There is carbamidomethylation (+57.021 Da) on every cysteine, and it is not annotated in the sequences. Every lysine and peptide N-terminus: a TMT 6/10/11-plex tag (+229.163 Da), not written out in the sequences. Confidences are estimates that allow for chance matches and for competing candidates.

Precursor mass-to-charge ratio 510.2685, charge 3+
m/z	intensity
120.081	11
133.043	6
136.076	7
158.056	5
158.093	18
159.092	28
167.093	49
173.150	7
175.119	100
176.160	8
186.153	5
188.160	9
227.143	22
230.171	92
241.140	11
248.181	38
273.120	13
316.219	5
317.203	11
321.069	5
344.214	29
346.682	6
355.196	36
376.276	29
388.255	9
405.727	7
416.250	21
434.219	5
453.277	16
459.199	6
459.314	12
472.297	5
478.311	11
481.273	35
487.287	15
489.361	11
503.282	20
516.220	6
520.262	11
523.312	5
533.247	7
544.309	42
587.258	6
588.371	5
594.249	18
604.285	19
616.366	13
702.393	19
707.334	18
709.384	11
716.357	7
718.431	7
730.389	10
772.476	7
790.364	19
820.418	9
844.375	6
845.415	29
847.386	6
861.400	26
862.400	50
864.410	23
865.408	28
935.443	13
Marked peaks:
- 175.119: y1 +R
- 434.219: y3 +CV
- 594.249: y4 +C
- 707.334: y5 +L
- 820.418: y6 +I
- 935.443: y7 +D
- 344.214: b1 +N
- 481.273: b2 +H
- 241.140: b2(2+)
- 709.384: b4 +LD
- 355.196: b4(2+)
- 158.093: y1-17
- 346.682: b4-17(2+)
- 316.219: a1
- 453.277: a2
- 133.043: imm. C(cam)
- 230.171: tag ion
Putative peptide: NHLDILCCVR
ID confidence: confident
Alternatives: nothing close
Mods: only the fixed ones
Theoretical neutral mass: 1527.7853 Da
Error: -1.1 ppm
Bonds covered: 8 of 9
Protein: NPC intracellular cholesterol transporter 1 (Npc1, O35604)
Location: 793-802

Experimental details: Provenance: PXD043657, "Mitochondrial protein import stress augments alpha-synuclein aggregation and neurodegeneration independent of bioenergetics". Sample organism: Mus musculus. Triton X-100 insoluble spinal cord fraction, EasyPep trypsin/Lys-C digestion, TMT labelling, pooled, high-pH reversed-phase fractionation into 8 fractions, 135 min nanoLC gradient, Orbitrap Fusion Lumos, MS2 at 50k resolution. Peptides were generated by digestion with trypsin. The measurements were made on Orbitrap Fusion Lumos.